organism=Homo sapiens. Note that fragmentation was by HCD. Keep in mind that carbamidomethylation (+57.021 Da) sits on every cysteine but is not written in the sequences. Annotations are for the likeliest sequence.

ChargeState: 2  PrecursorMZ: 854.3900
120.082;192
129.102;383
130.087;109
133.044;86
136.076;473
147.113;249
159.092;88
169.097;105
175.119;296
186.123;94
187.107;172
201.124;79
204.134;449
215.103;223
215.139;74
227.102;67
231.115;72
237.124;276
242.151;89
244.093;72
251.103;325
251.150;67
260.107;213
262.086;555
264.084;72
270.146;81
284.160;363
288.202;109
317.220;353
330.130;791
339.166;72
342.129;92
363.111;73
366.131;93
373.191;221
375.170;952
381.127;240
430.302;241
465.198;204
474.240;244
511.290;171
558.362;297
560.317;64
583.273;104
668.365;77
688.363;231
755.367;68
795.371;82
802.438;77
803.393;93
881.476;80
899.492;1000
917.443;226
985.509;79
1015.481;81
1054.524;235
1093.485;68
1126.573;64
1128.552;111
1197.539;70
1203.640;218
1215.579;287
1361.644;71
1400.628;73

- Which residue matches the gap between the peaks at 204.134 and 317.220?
  Gap 113.086: leucine or isoleucine (L/I), residue mass 113.084.

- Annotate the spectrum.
  y1 = 147.113; y2 = 204.134; y3 = 317.220; y4 = 430.302; y6 = 558.362; y8 = 802.438; y9 = 899.492; y11 = 1128.552; y12 = 1215.579; b2 = 215.103; b3 = 330.130; y1-18 = 129.102; y1-17 = 130.087; y2-18 = 186.123; y9-18 = 881.476; a2 = 187.107; internal GAL = 242.151; internal DGA = 244.093; internal DPE = 342.129; internal DYS = 366.131; internal PEDGAL = 583.273; imm. Y = 136.076

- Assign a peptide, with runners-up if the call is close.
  {"VDDYSNDPEDGALLGK": "99%"}

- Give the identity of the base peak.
  m/z 899.492 corresponds to y9, i.e. the last 9 residues (PEDGALLGK), charge 1+.

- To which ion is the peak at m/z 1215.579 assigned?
  It is y12 at m/z 1215.579: the last 12 residues (SNDPEDGALLGK), charge 1+.

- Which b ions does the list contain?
  b2 and b3.

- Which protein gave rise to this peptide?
  Polypeptide N-acetylgalactosaminyltransferase 2 (GALNT2, Q10471), residues 174 to 189.